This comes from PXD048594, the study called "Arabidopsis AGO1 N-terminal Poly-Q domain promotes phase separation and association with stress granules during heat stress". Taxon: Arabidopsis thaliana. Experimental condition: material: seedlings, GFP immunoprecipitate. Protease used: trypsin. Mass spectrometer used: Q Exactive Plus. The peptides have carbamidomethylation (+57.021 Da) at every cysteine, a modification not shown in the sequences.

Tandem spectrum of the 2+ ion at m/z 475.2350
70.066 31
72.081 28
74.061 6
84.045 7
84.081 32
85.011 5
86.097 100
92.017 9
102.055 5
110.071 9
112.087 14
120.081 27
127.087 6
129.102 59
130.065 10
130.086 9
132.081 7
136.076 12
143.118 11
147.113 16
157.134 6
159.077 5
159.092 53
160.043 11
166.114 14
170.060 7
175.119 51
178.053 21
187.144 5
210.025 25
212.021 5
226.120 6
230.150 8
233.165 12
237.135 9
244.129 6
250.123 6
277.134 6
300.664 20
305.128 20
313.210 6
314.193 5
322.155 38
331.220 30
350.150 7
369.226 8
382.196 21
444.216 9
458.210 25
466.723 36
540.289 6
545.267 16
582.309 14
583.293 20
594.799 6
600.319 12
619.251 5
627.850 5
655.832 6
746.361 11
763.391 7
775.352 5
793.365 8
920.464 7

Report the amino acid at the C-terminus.
Arginine [R].

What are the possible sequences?
- WYGPDRR	confident

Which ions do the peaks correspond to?
- 159.092: imm. W
- 175.119: y1
- 322.155: a2
- 466.723: precursor-NH3 2+
- 70.066: imm. P
- 331.220: y2
- 382.196: y6 2+
- 300.664: y5 2+
- 583.293: y5-NH3
- 112.087: imm. R-NH3
- 582.309: y5-H2O
- 600.319: y5
- 136.076: imm. Y
- 746.361: y6-NH3
- 350.150: b2
- 763.391: y6
- 313.210: y2-H2O
- 619.251: b5
- 314.193: y2-NH3
- 775.352: b6

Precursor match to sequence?
Taking 475.2356 as the calculated m/z, the error equals -1.2 ppm.

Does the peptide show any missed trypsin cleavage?
The chain stayed uncut after R6, which makes 1.